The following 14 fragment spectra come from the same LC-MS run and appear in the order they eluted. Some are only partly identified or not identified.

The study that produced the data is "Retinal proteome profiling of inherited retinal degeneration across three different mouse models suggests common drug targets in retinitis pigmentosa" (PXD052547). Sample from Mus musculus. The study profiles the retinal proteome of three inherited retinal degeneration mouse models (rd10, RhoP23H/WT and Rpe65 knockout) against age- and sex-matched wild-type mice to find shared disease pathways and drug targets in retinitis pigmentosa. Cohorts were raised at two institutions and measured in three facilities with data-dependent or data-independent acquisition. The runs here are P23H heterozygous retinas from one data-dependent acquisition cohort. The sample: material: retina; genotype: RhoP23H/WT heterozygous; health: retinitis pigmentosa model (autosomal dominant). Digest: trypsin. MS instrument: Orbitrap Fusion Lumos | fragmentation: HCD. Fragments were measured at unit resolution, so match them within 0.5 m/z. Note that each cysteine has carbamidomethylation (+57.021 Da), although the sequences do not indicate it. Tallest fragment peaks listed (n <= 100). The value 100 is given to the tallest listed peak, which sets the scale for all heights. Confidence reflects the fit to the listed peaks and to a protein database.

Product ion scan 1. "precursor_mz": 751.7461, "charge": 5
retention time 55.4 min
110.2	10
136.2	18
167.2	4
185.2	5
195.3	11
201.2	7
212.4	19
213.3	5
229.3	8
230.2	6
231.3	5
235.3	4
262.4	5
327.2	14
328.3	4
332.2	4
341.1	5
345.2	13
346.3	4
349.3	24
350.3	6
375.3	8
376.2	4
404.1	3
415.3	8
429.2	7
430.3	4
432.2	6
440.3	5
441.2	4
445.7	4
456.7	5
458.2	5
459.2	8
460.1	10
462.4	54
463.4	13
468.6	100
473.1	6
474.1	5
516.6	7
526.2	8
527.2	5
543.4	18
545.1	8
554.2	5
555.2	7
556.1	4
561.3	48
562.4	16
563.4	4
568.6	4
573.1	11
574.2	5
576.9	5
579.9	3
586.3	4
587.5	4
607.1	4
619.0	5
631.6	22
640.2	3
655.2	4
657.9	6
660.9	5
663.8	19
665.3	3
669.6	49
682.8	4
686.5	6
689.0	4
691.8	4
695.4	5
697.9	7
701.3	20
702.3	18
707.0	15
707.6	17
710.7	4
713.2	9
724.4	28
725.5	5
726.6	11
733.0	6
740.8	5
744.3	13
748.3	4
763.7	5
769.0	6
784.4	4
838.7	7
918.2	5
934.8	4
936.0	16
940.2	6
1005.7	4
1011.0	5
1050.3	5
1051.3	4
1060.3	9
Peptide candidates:
- HGGYQPSDEHKTDLNPDNLQGGDDLDPNYVLSSR at M+1: possible
- HGGYQPSDEHKTDLNPDNLQGGDDLDPN[Deamidated]YVLSSR: unlikely
- HGGYQPSDEHKTDLN[Deamidated]PDNLQGGDDLDPNYVLSSR: unlikely
- HGGYQPSDEHKTDLNPDN[Deamidated]LQGGDDLDPNYVLSSR: unlikely
Marked peaks, assuming the first:
imm H: 110.2
imm Y: 136.2
a2: 167.2
b2: 195.3
y3: 349.3
y3 iso1: 350.3
b4: 415.3
y4: 462.4
y4 iso1: 463.4
y8++: 468.6
b5: 543.4
y5: 561.3
y5 iso1: 562.4
b17+++: 631.6
b12++ or b18+++: 669.6
y6: 724.4
y6 iso1: 725.5
y7: 838.7
b19++: 1060.3

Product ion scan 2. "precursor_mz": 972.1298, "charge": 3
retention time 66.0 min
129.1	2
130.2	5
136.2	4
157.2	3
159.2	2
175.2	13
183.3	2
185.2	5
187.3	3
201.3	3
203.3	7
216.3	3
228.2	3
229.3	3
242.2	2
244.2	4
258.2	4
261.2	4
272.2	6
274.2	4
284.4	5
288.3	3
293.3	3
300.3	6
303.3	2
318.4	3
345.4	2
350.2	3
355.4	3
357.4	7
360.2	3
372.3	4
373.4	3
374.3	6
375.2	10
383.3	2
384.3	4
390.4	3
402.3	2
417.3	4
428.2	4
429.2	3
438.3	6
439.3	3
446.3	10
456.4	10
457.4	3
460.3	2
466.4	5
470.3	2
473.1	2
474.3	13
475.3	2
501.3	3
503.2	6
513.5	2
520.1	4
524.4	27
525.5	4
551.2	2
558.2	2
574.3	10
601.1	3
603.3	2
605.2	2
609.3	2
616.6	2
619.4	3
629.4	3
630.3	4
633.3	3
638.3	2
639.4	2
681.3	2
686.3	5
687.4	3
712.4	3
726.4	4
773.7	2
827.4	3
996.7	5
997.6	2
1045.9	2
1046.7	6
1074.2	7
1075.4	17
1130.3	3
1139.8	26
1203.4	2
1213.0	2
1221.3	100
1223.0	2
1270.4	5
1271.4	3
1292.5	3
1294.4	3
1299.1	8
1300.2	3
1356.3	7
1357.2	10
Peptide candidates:
- TTDGVYEGVAIGGDR[Deamidated]YPGSTFMDHVLR: unlikely
- TTDGVYEGVAIGGDRYPGSTFMDHVLR at M+1: unlikely
Marked peaks, assuming the first:
y1-H2O: 157.2
y1: 175.2
y2: 288.3
b4: 375.2
a5: 446.3
b5-H2O: 456.4
b5-H2O iso1: 457.4
b5: 474.3
b5 iso1: 475.3
y4: 524.4
y4 iso1: 525.5
b6-H2O: 619.4
y5: 639.4
y19++: 1046.7
y20++: 1075.4
y21++: 1139.8
y22++: 1221.3

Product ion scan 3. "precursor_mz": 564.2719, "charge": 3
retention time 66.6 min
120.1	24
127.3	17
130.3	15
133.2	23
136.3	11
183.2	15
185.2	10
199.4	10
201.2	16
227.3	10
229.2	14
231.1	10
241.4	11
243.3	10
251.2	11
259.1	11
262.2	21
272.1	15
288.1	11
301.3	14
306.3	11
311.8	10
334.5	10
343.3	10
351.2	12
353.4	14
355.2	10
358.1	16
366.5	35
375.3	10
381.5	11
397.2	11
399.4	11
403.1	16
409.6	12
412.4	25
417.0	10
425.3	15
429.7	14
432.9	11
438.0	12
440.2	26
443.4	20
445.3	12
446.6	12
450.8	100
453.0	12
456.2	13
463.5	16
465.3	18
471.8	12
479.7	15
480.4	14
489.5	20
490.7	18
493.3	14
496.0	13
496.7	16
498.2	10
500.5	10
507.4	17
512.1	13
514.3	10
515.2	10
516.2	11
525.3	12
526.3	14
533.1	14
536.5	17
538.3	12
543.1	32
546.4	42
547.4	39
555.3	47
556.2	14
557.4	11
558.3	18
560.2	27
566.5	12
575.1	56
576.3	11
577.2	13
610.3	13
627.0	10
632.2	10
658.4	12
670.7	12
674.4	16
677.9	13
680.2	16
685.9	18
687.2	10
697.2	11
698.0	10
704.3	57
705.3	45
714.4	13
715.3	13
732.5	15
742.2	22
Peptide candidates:
- EENGLK[Carbamyl]CIEEAIDK: probable
Error: +3.5 ppm
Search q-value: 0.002
Marked peaks:
b2: 259.1
y2: 262.2
y3: 375.3
b5: 543.1
y5: 575.1
y5 iso1: 576.3
y6: 704.3
b12++: 715.3

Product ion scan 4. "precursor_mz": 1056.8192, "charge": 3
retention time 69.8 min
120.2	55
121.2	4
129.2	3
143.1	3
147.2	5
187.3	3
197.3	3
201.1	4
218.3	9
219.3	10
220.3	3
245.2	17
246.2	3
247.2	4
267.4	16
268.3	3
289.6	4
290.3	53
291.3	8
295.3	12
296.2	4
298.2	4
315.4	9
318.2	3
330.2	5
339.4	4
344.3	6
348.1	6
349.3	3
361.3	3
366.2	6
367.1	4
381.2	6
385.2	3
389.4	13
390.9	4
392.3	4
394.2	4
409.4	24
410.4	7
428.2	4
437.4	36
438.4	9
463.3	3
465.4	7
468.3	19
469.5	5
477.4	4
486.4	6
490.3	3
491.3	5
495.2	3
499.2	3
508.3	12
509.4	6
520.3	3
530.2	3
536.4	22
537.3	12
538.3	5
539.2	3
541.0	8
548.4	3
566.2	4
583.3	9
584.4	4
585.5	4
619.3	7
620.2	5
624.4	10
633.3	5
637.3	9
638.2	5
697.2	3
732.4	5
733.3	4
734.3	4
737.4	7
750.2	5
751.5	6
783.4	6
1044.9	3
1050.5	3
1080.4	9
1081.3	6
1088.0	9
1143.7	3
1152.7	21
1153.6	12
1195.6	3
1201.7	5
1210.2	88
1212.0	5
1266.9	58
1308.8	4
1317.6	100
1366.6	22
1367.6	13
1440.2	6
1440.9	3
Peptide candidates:
- AAFFVTLDESEQ[Deamidated]GYREEDPEASIDSYAK: possible
Marked peaks:
imm F: 120.2
y1-H2O: 129.2
b2: 143.1
y1: 147.2
y2: 218.3
b4++: 219.3
b3: 290.3
y3: 381.2
a4: 409.4
b4: 437.4
b4 iso1: 438.4
y4: 468.3
y4 iso1: 469.5
a5: 508.3
b5: 536.4
y10++: 541.0
y5: 583.3
y5 iso1: 584.4
b6: 637.3
b6 iso1: 638.2
b7-H2O: 732.4
y7: 783.4
y10: 1080.4
y10 iso1: 1081.3
y19++: 1088.0
y20++: 1152.7
y11: 1195.6
y21++: 1210.2
y22++: 1266.9
y24++: 1366.6
y25++: 1440.2

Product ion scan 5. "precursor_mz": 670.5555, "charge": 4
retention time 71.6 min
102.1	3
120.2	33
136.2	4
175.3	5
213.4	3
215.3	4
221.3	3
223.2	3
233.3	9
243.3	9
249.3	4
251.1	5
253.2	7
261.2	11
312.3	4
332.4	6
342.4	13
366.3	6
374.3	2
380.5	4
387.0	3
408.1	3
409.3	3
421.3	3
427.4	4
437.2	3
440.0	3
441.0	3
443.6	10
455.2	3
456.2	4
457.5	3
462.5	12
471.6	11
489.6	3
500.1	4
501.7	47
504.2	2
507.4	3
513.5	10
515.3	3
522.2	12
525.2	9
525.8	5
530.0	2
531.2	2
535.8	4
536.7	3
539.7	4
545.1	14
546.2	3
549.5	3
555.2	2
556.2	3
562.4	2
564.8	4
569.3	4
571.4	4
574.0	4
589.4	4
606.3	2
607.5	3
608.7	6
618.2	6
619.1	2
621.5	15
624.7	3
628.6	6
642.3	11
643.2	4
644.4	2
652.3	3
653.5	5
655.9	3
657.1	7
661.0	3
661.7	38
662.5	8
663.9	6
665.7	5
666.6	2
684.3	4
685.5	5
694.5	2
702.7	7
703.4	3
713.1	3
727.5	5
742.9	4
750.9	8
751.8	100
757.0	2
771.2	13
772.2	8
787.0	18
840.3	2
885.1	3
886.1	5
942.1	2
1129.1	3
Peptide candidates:
- DHLFEESTFAPYIDELSDEQHR at M+1: likely
- DHLFEESTFAPYIDELSDEQ[Deamidated]HR: unlikely
Marked peaks, assuming the first:
imm F: 120.2
imm Y: 136.2
y1: 175.3
b2: 253.2
y2: 312.3
b3: 366.3
y12+++: 501.7
y13+++: 525.2
y4: 569.3
y10++: 621.5
b5: 642.3
b5 iso1: 643.2
y5: 684.3
y12++: 751.8
y6 or b6: 771.2
y13++: 787.0

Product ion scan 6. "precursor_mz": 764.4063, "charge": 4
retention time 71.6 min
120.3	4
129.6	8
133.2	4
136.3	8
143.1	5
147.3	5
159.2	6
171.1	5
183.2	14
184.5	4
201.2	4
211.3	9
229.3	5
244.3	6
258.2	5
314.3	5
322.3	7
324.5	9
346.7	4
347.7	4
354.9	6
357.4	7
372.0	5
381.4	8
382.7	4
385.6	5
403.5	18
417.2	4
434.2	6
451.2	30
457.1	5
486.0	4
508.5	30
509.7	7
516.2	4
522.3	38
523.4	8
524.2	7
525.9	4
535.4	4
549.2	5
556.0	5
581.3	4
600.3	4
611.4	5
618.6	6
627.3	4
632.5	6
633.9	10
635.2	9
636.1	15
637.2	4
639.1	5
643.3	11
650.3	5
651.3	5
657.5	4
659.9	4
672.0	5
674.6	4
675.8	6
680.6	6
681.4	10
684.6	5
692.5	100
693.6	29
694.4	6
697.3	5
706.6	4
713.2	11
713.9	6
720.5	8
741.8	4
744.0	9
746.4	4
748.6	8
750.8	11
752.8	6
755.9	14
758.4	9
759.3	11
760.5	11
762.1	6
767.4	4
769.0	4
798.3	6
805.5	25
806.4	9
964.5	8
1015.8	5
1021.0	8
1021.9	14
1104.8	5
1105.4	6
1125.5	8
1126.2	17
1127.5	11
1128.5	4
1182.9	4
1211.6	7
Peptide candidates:
- KVEQK[Carbamyl]IANDNSLNHEYLPILGLAEFR: possible
- K[Carbamyl]VEQKIANDNSLNHEYLPILGLAEFR: unlikely
Marked peaks, assuming the first:
imm F: 120.3
imm Y: 136.3
b2-NH3: 211.3
y2: 322.3
b3: 357.4
y7++: 403.5
y3: 451.2
y9++: 508.5
y4: 522.3
y4 iso1: 523.4
y5: 635.2
b11++: 636.1
b16+++: 643.3
y6: 692.5
y6 iso1: 693.6
b18+++: 713.2
b19+++: 750.8
y7: 805.5
y7 iso1: 806.4

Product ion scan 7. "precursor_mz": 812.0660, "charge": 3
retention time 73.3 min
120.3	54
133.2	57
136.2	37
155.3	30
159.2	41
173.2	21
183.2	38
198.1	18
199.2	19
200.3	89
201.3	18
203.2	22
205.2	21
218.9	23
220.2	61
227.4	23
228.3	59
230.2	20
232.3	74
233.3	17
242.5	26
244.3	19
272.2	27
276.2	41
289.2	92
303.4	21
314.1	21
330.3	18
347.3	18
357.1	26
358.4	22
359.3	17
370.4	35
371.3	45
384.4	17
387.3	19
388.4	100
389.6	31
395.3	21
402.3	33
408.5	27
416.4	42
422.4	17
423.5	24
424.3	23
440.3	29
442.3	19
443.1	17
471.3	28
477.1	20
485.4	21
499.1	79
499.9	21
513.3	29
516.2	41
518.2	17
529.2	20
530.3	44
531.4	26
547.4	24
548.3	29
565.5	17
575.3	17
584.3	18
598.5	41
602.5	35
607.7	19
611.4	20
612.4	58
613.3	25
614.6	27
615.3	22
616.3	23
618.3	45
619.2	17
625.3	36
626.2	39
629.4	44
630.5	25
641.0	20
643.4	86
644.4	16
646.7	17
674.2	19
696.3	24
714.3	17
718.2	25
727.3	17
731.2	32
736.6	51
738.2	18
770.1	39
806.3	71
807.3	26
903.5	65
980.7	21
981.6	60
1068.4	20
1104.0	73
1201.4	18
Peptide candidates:
- QVCQLPGLFCYAQ[Deamidated]HIASIDGR: probable
Error: +7.9 ppm
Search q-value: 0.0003
Marked peaks:
imm F: 120.3
imm Y: 136.2
a2: 200.3
b2: 228.3
y2: 232.3
y3: 347.3
b3: 388.4
b3 iso1: 389.6
y4-H2O: 442.3
b4: 516.2
y5: 547.4
b10++: 602.5
b5-H2O: 611.4
y11++: 616.3
y6: 618.3
y6 iso1: 619.2
b5: 629.4
y19+++: 736.6
y13++: 770.1
precursor-H2O+++: 806.3
y16++: 903.5
y19++: 1104.0

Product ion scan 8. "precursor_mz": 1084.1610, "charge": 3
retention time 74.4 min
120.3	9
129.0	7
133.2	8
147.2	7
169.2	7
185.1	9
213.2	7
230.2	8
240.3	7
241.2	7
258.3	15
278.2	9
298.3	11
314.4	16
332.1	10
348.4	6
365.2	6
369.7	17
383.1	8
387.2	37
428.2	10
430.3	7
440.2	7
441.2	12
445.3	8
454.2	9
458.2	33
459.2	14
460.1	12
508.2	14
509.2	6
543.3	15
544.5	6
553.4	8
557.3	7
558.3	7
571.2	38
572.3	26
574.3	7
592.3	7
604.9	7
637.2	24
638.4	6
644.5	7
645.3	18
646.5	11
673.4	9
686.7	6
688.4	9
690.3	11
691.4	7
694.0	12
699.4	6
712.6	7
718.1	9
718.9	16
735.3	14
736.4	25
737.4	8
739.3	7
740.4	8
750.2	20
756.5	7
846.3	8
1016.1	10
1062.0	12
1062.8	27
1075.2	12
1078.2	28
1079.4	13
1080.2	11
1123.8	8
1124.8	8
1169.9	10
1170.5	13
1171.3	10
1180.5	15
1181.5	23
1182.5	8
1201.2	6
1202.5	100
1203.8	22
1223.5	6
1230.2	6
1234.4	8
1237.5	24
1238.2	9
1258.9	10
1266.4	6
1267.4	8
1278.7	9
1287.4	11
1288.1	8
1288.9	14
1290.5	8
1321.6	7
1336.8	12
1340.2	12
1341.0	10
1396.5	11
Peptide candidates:
- APLCTEQ[Deamidated]FGSGAPRGCSAAADGSLQWDGARR: unlikely
- APLCTEQFGSGAPRGCSAAADGSLQWDGARR at M+1: unlikely
- APLCTEQFGSGAPRGCSAAADGSLQ[Deamidated]WDGARR: unlikely
- APLCTEQFGSGAPR[Deamidated]GCSAAADGSLQWDGARR: unlikely
Marked peaks, assuming the first:
imm F: 120.3
b2: 169.2
y4++: 230.2
y4-H2O: 441.2
b5: 543.3
b5 iso1: 544.5
y5-NH3: 557.3
y5: 574.3
y19++: 1016.1
precursor-H2O+++: 1078.2
y22++: 1123.8
b12-H2O: 1202.5

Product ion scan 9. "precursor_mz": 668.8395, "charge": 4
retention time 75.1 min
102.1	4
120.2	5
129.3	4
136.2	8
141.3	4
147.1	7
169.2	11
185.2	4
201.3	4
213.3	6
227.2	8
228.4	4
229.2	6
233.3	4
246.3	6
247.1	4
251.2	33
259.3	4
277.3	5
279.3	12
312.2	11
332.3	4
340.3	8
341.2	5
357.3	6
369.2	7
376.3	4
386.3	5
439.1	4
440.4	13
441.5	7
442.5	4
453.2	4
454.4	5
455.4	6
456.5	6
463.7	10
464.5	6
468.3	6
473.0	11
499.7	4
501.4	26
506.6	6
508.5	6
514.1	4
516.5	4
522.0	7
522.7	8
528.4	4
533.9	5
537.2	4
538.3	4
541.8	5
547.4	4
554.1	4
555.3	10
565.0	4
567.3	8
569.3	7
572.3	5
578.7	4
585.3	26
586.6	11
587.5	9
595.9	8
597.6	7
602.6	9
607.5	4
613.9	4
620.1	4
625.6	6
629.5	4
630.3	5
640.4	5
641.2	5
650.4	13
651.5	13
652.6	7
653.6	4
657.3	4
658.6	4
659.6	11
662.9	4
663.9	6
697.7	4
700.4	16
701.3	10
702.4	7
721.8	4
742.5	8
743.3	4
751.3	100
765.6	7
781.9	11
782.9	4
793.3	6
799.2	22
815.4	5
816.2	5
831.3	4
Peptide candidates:
- DYVDHVSQVEPVDGVVLVDPELVK with a sodium ion in place of a proton (+21.982 Da) (unlocalised): probable
Marked peaks:
y1: 147.1
a2: 251.2
b2: 279.3
b8++: 473.0
b9++: 522.7
y5-H2O: 567.3
y5: 585.3
b5: 630.3
y6: 700.4
y14++: 751.3
b14++: 781.9

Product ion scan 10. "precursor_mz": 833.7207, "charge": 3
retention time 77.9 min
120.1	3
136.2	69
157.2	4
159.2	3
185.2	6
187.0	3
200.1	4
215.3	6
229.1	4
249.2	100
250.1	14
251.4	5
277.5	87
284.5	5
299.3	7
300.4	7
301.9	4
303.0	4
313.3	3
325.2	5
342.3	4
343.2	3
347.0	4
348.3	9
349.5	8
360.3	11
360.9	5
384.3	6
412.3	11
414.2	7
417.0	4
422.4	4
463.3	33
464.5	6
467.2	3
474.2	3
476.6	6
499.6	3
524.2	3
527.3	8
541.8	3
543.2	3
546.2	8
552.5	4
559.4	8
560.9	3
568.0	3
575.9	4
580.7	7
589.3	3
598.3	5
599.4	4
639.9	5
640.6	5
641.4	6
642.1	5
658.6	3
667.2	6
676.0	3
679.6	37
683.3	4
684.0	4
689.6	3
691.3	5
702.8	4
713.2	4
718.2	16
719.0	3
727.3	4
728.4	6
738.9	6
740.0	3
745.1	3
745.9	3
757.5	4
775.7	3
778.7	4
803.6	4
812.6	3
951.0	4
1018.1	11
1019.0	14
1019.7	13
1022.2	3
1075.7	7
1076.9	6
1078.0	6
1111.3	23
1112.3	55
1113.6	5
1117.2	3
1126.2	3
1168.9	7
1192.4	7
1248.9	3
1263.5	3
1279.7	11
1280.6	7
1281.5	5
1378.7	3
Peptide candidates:
- YLADPSN[Deamidated]LFVVSSDFCHWGQR: probable
- YLADPSNLFVVSSDFCHWGQR at M+1: unlikely
Error: +3.1 ppm
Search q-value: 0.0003
Marked peaks, assuming the first:
imm Y: 136.2
y1-H2O: 157.2
imm W: 159.2
a2: 249.2
b3: 348.3
y3: 360.3
b4: 463.3
b4 iso1: 464.5
y10++: 640.6
y18+++: 718.2
y17++: 1019.0
y19++: 1112.3
y10: 1279.7
y10 iso1: 1280.6
y11: 1378.7

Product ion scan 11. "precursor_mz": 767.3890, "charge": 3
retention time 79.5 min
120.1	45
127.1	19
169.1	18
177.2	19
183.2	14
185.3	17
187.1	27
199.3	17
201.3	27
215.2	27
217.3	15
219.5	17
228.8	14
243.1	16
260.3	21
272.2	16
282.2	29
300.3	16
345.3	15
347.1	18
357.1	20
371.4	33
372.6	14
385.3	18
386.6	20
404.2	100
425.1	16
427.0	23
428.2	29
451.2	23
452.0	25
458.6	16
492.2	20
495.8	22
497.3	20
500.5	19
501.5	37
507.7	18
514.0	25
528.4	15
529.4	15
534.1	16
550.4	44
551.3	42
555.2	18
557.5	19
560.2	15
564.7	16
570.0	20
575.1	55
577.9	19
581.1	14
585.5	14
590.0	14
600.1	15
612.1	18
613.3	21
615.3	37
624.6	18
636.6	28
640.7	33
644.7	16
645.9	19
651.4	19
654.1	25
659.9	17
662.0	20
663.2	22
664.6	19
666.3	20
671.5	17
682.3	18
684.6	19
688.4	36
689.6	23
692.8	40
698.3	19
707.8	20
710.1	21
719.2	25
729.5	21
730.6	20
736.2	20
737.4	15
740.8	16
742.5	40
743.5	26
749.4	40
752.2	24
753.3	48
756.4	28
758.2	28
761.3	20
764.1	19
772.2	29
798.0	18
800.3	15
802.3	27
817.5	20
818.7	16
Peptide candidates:
- MQVNAEEVVVGDLVEIK[Carbamyl]GGDR: possible
Marked peaks:
y3: 347.1
y4: 404.2
b10++: 550.4
y5: 575.1
b12++: 636.6
y6: 688.4
b13++: 692.8
b14++: 742.5
b7: 802.3
y7: 817.5

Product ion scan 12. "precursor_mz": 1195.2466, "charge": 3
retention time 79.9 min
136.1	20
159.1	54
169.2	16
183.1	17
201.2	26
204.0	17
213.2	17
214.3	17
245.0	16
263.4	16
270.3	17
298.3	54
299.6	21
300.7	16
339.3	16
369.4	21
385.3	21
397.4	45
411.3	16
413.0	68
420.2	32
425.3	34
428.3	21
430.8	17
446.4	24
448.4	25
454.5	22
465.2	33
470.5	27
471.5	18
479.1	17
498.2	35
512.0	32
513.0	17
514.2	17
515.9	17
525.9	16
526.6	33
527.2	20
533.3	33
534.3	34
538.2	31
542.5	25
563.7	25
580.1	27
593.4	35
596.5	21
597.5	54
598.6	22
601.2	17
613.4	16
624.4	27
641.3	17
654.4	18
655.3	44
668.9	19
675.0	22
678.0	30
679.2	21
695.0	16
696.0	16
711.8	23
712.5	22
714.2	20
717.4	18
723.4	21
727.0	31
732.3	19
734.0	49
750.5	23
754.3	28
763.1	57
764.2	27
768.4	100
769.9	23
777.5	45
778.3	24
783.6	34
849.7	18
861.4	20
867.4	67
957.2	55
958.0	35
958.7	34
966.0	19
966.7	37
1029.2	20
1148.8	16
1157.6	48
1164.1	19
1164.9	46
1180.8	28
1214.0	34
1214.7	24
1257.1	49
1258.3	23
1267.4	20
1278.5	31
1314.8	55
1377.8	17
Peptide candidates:
- ISVDDALQHPYINVWYDPAEVEAPPPQIYDK at M+1: unlikely
- ISVDDALQHPYIN[Deamidated]VWYDPAEVEAPPPQIYDK: unlikely
- ISVDDALQ[Deamidated]HPYINVWYDPAEVEAPPPQIYDK: unlikely
Marked peaks, assuming the first:
imm Y: 136.1
imm W: 159.1
b2-H2O: 183.1
b2: 201.2
y3++: 213.2
y3: 425.3
y7++: 430.8
y4: 538.2
b6: 601.2
b13++: 734.0
y6: 763.1
y6 iso1: 764.2
y14++: 777.5
b14++: 783.6
y24+++ or y8: 957.2
b16++: 958.0
y10: 1157.6
b21++: 1214.0
b22++: 1278.5

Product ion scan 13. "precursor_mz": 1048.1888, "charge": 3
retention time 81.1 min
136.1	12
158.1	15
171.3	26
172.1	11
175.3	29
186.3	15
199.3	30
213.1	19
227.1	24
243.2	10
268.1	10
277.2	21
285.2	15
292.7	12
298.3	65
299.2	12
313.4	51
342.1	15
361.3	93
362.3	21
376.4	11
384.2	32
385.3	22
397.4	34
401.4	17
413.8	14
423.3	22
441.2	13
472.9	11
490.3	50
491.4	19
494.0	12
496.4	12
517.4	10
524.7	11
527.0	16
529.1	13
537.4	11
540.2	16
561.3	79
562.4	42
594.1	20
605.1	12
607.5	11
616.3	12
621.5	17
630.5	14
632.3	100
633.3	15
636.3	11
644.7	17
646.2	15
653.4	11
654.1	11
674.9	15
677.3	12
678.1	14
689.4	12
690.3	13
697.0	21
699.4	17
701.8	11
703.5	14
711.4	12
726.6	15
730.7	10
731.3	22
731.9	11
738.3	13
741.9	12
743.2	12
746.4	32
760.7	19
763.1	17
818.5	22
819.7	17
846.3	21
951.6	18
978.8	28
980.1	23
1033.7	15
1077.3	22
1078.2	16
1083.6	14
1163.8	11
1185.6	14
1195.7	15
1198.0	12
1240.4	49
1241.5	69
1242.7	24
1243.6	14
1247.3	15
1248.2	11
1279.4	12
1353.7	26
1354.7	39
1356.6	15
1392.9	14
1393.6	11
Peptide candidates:
- VVNAPIFHVNADDPEAVIYVCSVAAEWR at M+1: possible
- VVNAPIFHVN[Deamidated]ADDPEAVIYVCSVAAEWR: unlikely
Marked peaks, assuming the first:
imm Y: 136.1
y1-NH3: 158.1
a2: 171.3
y1: 175.3
b2: 199.3
a3: 285.2
b3: 313.4
y2: 361.3
y2 iso1: 362.3
b4: 384.2
y3: 490.3
y3 iso1: 491.4
y4: 561.3
y5: 632.3
y5 iso1: 633.3
b13++: 697.0
y6: 731.3
y7: 818.5
b18++: 951.6
y10: 1240.4
y11: 1353.7
b13: 1392.9

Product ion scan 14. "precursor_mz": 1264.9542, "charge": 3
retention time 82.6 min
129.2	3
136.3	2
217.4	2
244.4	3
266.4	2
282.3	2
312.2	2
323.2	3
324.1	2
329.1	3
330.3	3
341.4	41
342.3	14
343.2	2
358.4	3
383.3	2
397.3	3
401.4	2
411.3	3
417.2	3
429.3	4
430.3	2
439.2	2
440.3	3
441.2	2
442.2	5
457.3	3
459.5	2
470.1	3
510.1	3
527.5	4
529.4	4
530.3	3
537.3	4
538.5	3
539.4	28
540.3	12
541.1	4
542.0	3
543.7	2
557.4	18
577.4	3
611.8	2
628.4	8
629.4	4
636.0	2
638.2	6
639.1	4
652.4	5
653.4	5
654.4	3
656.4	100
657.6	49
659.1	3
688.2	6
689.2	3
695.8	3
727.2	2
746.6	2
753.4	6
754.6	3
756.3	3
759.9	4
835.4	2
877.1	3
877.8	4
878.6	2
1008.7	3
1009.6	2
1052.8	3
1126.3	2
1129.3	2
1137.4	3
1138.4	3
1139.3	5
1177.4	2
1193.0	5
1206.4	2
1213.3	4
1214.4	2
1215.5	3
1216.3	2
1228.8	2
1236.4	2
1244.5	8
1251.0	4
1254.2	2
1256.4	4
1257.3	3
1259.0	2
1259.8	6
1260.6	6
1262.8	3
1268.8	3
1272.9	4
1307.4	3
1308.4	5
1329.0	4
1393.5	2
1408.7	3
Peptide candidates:
- KAEEVVPPAMYQFSQYVCQQTGLEMPQLPTPPK at M+1: possible
- KAEEVVPPAMYQ[Deamidated]FSQYVCQQTGLEMPQLPTPPK: unlikely
- KAEEVVPPAMYQFSQ[Deamidated]YVCQQTGLEMPQLPTPPK: unlikely
- KAEEVVPPAMYQFSQYVCQ[Deamidated]QTGLEMPQLPTPPK: unlikely
Marked peaks, assuming the first:
b3: 329.1
y3: 341.4
y4: 442.2
y5: 539.4
y5 iso1: 540.3
b5: 557.4
a6: 628.4
y6: 652.4
b6: 656.4
b7: 753.4
b11: 1215.5
b11 iso1: 1216.3
y13: 1408.7